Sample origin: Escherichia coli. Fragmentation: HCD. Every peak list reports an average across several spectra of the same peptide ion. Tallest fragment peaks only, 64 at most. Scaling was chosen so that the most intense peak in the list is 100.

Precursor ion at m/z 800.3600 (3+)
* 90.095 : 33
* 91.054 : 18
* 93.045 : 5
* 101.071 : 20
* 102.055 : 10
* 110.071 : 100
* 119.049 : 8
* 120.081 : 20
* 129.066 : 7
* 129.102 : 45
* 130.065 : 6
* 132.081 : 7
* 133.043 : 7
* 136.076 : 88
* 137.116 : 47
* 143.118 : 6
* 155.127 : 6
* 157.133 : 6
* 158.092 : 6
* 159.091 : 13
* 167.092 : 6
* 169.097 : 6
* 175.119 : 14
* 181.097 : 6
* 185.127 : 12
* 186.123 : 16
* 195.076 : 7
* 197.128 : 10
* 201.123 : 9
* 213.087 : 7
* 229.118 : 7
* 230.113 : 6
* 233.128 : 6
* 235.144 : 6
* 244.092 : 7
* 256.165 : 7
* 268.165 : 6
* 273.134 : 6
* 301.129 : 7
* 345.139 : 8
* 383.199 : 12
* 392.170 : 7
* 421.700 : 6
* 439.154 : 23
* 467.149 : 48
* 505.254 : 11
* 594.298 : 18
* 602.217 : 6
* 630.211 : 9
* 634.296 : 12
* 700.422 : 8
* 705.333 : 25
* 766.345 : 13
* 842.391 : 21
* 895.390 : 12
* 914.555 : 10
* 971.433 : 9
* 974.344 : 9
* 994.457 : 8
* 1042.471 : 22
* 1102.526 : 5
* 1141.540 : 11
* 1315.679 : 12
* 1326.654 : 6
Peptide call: C(+39.99)WHYTQDVGKVAEHAEIC(+57.02)GR
Chance of being right: 0.99
Mods: cyclised carbamidomethylation on C1 and carbamidomethylation on C18; Calculated monoisotopic mass: 2398.0583 Da; Bond coverage: 13 of 19; Source protein: Isoleucine--tRNA ligase (ileS, P00956); Species: Escherichia coli
Fragment matches: imm. Q = 101.07, imm. E = 102.06, imm. H = 110.07, imm. C(cam) = 133.04, imm. Y = 136.08, y1-NH3+ = 158.09, imm. W = 159.09, y1+ = 175.12, internal-GK = 186.12, internal-TQ = 230.11, internal-QD = 244.09, internal-HY-CO = 273.13, internal-HY = 301.13, internal-TQD = 345.14, y3+ = 392.17, y7++ = 421.70, a3+ = 439.15, b3+ = 467.15, y4+ = 505.25, a4+ = 602.22, b4+ = 630.21, y5+ = 634.30, y6+ = 705.33, y7+ = 842.39, y8+ = 971.43, b7+ = 974.34, y9+ = 1042.47, y10+ = 1141.54, y12+ = 1326.65